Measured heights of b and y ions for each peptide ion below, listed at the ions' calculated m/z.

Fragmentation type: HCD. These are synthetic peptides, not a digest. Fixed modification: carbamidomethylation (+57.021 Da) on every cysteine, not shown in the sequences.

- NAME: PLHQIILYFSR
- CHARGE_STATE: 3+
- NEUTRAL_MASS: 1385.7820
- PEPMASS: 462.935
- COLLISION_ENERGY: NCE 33
Mass	RelativeIntensity	Ion
175.119	15.7	y1
211.144	2.9	b2
238.634	15.4	b4^2+
262.151	11.3	y2
286.645	2.6	y4^2+
295.176	20.1	b5^2+
348.203	14.9	b3
351.719	4.4	b6^2+
409.219	50.3	y3
476.262	67.2	b4
520.300	4.8	y8^2+
572.283	100.0	y4
589.346	65.7	b5
685.367	95.0	y5
702.430	26.1	b6
798.451	22.1	y6
$$$$

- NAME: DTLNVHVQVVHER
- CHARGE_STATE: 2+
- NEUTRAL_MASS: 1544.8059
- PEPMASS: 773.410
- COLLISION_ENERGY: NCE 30
Mass	RelativeIntensity	Ion
175.119	26.3	y1
217.082	6.2	b2
441.220	21.2	y3
444.209	26.7	b4
502.275	43.0	y8^2+
540.289	21.5	y4
543.277	21.2	b5
608.831	32.0	y10^2+
639.357	17.2	y5
665.373	17.5	y11^2+
680.336	22.4	b6
715.897	18.2	y12^2+
767.416	56.5	y6
779.405	19.7	b7
866.484	62.2	y7
1003.543	100.0	y8
1006.532	8.1	b9
1102.612	9.1	y9
1216.655	7.2	y10
$$$$

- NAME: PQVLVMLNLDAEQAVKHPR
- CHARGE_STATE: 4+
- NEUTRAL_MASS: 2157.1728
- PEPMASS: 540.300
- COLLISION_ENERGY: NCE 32
Mass	RelativeIntensity	Ion
175.119	7.8	y1
226.119	26.4	b2
272.172	33.6	y2
325.187	43.7	b3
354.219	1.2	y6^2+
409.231	39.1	y3
418.248	8.4	y7^2+
421.898	1.5	y11^3+
438.271	46.8	b4
482.770	10.8	y8^2+
518.288	44.8	y9^2+
537.340	89.6	b5
575.802	100.0	y10^2+
632.344	53.3	y11^2+
636.394	16.1	y5
668.380	58.6	b6
689.365	68.6	y12^2+
707.431	21.3	y6
745.907	17.7	y13^2+
781.464	8.4	b7
811.428	4.6	y14^2+
835.490	15.6	y7
895.507	8.4	b8
964.532	7.5	y8
1035.569	5.4	y9
1150.596	6.2	y10
$$$$

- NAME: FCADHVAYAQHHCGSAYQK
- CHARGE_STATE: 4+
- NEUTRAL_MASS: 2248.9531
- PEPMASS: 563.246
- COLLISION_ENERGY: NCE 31
Mass	RelativeIntensity	Ion
147.113	44.6	y1
275.171	9.5	y2
308.106	15.7	b2
316.118	25.3	b5^2+
365.652	11.4	b6^2+
475.711	18.7	y8^2+
544.241	7.7	y9^2+
581.237	8.2	b15^3+
586.271	18.6	y15^3+
608.270	12.2	y10^2+
643.788	18.0	y11^2+
648.292	67.0	y17^3+
701.635	74.9	y18^3+
701.956	100.0	b18^3+
725.320	36.0	y12^2+
760.839	77.4	y13^2+
810.373	23.6	y14^2+
813.356	12.7	y7
950.415	14.1	y8
$$$$

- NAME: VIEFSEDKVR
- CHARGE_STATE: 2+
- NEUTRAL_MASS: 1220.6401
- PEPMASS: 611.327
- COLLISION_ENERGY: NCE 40
Mass	RelativeIntensity	Ion
175.119	42.6	y1
213.160	46.5	b2
274.187	9.7	y2
342.202	9.3	b3
367.196	6.6	y6^2+
402.282	71.0	y3
440.730	8.6	y7^2+
505.251	1.8	y8^2+
517.309	30.4	y4
646.352	16.1	y5
733.384	63.9	y6
880.452	75.6	y7
1009.495	100.0	y8
1122.579	8.1	y9
$$$$

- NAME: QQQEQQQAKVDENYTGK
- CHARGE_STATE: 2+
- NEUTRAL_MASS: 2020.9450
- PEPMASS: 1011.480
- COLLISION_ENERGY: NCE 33
Mass	RelativeIntensity	Ion
147.113	16.9	y1
204.134	53.7	y2
257.124	54.0	b2
305.182	100.0	y3
385.183	25.7	b3
468.245	50.0	y4
514.226	29.4	b4
582.288	47.8	y5
642.284	17.3	b5
711.331	54.5	y6
754.871	10.5	y13^2+
770.343	12.3	b6
819.392	11.3	y14^2+
826.358	78.3	y7
883.421	33.3	y15^2+
898.401	4.5	b7
925.426	70.2	y8
938.427	11.8	b16^2+
947.451	8.9	y16^2+
969.438	5.6	b8
1053.521	61.6	y9
1097.533	4.7	b9
1124.558	63.3	y10
1196.602	12.6	b10
1252.617	23.9	y11
1311.629	8.6	b11
1380.675	16.1	y12
1440.671	5.0	b12
1508.734	14.6	y13
1637.777	10.2	y14
$$$$

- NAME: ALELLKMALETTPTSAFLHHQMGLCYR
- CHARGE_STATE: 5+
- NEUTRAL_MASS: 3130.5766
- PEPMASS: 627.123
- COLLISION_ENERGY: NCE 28
Mass	RelativeIntensity	Ion
175.119	10.9	y1
185.128	39.5	b2
314.171	11.7	b3
427.255	7.2	b4
487.901	1.6	y11^3+
498.213	2.3	y3
532.742	6.0	y8^2+
540.339	4.6	b5
540.591	1.6	y13^3+
601.271	8.9	y9^2+
606.624	100.0	y15^3+
611.297	2.8	y4
640.307	14.8	y16^3+
657.813	5.6	y10^2+
673.989	1.9	y17^3+
717.003	1.8	y18^3+
731.348	10.0	y11^2+
766.866	6.4	y12^2+
778.416	1.6	b21^3+
810.382	26.1	y13^2+
860.906	18.3	y14^2+
870.512	10.6	b8
909.432	79.1	y15^2+
927.418	3.9	y7
959.956	5.2	y16^2+
983.596	3.4	b9
1010.480	3.9	y17^2+
1064.476	2.1	y8
1112.638	4.3	b10
$$$$

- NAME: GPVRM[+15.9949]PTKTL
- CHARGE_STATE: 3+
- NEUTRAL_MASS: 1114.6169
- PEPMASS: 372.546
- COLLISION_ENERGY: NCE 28
Mass	RelativeIntensity	Ion
132.102	97.6	y1
155.081	47.0	b2
205.629	19.3	b4^2+
233.150	85.1	y2
279.147	19.3	b5^2+
280.176	18.2	y5^2+
327.673	22.6	b6^2+
361.245	24.6	y3
410.251	29.0	b4
431.744	18.3	y7^2+
481.279	100.0	y8^2+
529.805	14.4	y9^2+
557.286	21.0	b5
559.345	21.7	y5
$$$$

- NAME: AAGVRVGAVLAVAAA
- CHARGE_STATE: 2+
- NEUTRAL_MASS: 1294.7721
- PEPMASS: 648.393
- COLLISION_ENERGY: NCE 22
Mass	RelativeIntensity	Ion
143.081	4.9	b2
161.092	10.5	y2
232.129	9.7	y3
331.198	3.9	y4
402.235	2.6	y5
447.780	9.5	b10^2+
483.298	58.4	b11^2+
532.832	87.3	b12^2+
554.341	10.1	b6
568.351	100.0	b13^2+
603.870	32.1	b14^2+
781.468	5.4	b9
894.552	5.9	b10
965.589	17.0	b11
1064.657	13.2	b12
1135.695	3.6	b13
$$$$

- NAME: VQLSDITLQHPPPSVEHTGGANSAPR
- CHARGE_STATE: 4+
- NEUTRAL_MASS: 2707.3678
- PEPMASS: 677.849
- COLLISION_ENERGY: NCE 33
Mass	RelativeIntensity	Ion
175.119	6.1	y1
228.134	64.3	b2
272.172	3.6	y2
341.218	5.5	b3
430.241	2.6	y4
484.239	11.4	y10^2+
492.911	1.6	y15^3+
525.262	3.5	y16^3+
543.277	2.3	b5
544.284	3.6	y5
548.760	1.8	y11^2+
570.948	2.6	y17^3+
598.294	1.7	y12^2+
651.329	3.3	y19^3+
672.342	8.4	y7
679.685	2.2	b19^3+
685.012	8.7	y20^3+
690.337	12.5	y14^2+
722.707	5.1	y21^3+
729.364	28.1	y8
738.863	39.8	y15^2+
761.049	5.5	y22^3+
787.390	100.0	y16^2+
790.060	16.0	y23^3+
827.754	25.0	y24^3+
830.411	26.7	y9
845.426	2.8	b25^3+
855.919	12.9	y17^2+
967.470	9.7	y10
976.490	2.1	y19^2+
1027.014	5.0	y20^2+
1096.513	3.9	y11
1379.666	3.4	y14
1476.719	3.2	y15
1573.772	2.7	y16
$$$$